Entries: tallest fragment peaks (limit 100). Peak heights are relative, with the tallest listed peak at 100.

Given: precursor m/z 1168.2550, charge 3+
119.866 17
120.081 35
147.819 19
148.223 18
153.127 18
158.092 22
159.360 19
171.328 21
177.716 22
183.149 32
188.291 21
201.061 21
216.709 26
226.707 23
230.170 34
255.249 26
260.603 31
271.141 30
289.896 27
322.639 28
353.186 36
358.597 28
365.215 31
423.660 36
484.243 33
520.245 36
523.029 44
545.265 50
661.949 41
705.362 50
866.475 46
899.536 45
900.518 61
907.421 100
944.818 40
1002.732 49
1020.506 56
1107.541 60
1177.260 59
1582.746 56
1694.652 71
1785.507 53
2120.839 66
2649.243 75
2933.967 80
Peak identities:
Imm-F: 120.08
y1-NH3: 158.09
whole tag: 230.17
b5: 705.36
b7: 907.42
b8: 1020.51
b9: 1107.54
Putative IDs:
* (+229.16)-SSEATSDLSVFVGDLAIDVTDAMLQEVFASR 0.60
Measured neutral mass: 3501.743 Da

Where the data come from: The sample was obtained from Lathyrus oleraceus subsp. oleraceus. Yellow pea seeds were treated with radio frequency processing and the protein isolate was analysed by TMT-labelled global proteomics. Runs are fractions of two TMT plexes; the mixed conditions are labelled within each run. Recorded for this sample: material: seed protein isolate. The proteins had been digested by trypsin. The data come from Q Exactive.